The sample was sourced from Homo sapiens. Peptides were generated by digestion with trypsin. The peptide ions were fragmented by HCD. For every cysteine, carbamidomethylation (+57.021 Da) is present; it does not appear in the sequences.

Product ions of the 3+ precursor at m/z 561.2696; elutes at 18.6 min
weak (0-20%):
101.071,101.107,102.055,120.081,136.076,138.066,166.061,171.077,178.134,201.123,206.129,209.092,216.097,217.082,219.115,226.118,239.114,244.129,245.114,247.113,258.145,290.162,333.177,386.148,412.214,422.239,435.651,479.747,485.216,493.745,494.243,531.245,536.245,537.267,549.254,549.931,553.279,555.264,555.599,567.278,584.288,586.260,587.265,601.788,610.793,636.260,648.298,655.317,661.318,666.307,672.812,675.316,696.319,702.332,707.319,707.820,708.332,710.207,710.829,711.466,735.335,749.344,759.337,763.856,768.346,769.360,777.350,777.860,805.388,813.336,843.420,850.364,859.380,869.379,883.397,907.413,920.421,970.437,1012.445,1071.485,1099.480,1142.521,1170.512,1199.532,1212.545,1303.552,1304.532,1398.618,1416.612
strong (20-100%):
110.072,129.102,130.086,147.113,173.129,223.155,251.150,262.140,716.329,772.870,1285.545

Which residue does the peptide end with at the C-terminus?
That is lysine (K).

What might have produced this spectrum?
HLSSQNRYFSEADK
How sure: almost certain

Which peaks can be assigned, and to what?
imm H at 110.072, y12^2 at 716.329, a2 at 223.155, b2 at 251.150, y13^2 at 772.870, y1-H2O at 129.102, y1 at 147.113, y1-NH3 at 130.086, LS-CO internal at 173.129, y2 at 262.140, y3 at 333.177, b13^2 at 768.346, b11^2 at 675.316, b11-H2O^2 at 666.307, LS internal at 201.123, imm F at 120.081, b12^2 at 710.829, prec-NH3^3 at 555.599, imm E at 102.055, y12-NH3^2 at 707.820, y5 at 549.254, b9^2 at 567.278, y11^2 at 672.812, y12-H2O^2 at 707.319, SE internal at 217.082, prec-H2O^3 at 555.264, y2-H2O at 244.129, b10^2 at 610.793, y6 at 696.319, b13-H2O^2 at 759.337, SQ internal at 216.097, imm Y at 136.076, y2-NH3 at 245.114, imm Q at 101.071, y7 at 859.380, b10-H2O^2 at 601.788, y5-H2O at 531.245, b8^2+i at 494.243, b7^2 at 412.214, imm K at 101.107, b8^2 at 493.745, b5-NH3 at 536.245

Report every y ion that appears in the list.
y1, y2, y3, y5, y6, y7, y11, y12 and y13.